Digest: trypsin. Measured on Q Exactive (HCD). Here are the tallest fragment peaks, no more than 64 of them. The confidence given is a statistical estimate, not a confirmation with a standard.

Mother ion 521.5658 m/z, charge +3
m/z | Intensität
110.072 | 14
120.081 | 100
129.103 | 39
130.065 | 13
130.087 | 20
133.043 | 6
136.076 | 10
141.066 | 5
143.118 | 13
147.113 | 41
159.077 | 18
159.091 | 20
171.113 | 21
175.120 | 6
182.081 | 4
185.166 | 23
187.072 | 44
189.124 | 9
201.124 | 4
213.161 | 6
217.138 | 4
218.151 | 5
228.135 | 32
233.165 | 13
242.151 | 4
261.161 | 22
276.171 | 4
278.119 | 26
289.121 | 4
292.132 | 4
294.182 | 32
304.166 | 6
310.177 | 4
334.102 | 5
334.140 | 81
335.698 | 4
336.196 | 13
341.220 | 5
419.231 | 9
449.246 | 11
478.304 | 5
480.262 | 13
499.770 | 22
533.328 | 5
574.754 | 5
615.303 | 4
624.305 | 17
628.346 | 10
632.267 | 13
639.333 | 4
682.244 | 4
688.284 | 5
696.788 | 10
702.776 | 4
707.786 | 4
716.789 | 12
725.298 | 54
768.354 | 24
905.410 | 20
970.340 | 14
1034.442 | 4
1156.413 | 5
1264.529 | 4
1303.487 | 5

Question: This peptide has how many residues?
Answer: The peptide is 12 residues long.

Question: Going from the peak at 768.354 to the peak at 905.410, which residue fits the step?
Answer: Observed 137.056, residue mass 137.059, matched to histidine (H).

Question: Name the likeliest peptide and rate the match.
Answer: LGEDNEHC[Carbamidomethyl]QWFK - confident, 99%

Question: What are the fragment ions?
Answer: 110.07: imm. H, 120.08: imm. F, 129.10: y1-H2O, 130.09: y1-NH3, 133.04: imm. C(cam), 143.12: a2, 147.11: y1, 159.08: internal-GE-CO, 159.09: imm. W, 171.11: b2, 187.07: internal-GE, 276.17: y2-H2O, 294.18: y2, 480.26: y3, 574.75: y8²⁺, 632.27: y9²⁺, 696.79: y10²⁺, 716.79: y11-NH3²⁺, 725.30: y11²⁺, 768.35: y5, 905.41: y6

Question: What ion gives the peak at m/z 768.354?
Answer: Peak m/z 768.354 -> y5: the last 5 residues (CQWFK), charge 1+.

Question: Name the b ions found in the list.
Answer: b2.

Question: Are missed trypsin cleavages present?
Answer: There are none.

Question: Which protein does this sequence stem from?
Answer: Cytochrome c oxidase subunit (NEMVEDRAFT_v1g236414, A7RJL7), residues 43 to 54.